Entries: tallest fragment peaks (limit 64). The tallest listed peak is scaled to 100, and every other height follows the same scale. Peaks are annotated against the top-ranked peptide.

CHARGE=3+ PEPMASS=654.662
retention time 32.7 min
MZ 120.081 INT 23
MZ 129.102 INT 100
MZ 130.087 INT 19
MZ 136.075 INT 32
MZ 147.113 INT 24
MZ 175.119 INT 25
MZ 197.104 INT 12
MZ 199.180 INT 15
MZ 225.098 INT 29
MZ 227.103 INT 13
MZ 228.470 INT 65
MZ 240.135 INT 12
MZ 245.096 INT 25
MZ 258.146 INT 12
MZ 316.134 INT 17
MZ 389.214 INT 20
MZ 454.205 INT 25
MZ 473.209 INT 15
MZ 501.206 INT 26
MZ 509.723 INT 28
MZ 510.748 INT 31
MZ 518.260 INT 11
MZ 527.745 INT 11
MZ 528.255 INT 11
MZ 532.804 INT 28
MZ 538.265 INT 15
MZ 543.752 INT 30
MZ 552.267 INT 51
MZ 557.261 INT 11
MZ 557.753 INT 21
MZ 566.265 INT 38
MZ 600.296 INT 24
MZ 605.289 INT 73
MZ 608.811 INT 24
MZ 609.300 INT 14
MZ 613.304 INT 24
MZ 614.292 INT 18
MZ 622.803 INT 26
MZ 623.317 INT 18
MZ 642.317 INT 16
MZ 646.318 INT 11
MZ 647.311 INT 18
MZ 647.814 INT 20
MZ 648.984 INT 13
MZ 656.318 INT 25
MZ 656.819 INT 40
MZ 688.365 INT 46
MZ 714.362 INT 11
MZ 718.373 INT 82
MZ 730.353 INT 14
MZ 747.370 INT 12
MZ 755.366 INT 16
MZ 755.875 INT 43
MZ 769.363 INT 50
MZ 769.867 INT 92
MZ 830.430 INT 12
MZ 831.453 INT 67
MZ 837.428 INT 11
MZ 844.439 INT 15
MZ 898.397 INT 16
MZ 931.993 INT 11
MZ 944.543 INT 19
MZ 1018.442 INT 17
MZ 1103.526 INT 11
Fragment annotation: y(1) +K = 147.113, y(3) +NQ = 389.214, y(4) +E = 518.260, y(5) +S = 605.289, y(6) +I = 718.373, y(7) +L = 831.453, y(8) +L = 944.543, b(4) = 473.209, b(6) +KE = 730.353, b(9) +CGQ = 1018.442, b(9)++ = 509.723, b(10)++ +L = 566.265, b(11)++ +L = 622.803, y(1)-H2O = 129.102, y(1)-NH3 = 130.087, y(2)-NH3 = 258.146, b(9)-NH3++ = 501.206, b(10)-H2O++ = 557.261, b(10)-NH3++ = 557.753, b(11)-NH3++ = 614.292, b(13)-NH3++ = 714.362, precursor-NH3+++ = 648.984
Top candidate: SNRDKECGQLLISENQK (prob. 99%)
PTMs: none
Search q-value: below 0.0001
Protein match: PHD finger protein 6 (PHF6, Q8IWS0)
Location: 22-38
Species: Homo sapiens
Neutral mass: 1960.964 Da
Order not shown by the fragments: S1-D4, K5-E6, C7-Q9, N15-Q16

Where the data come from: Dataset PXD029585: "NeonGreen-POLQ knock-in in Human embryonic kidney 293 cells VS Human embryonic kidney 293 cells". The sample analysed here came from Homo sapiens. Sample details: strain: HEK-293T; material: nuclear extract; extract: mNeonGreen-Trap immunoprecipitation. The proteins underwent trypsin digestion. MS2 spectra: HCD, acquired on Orbitrap Exploris 480.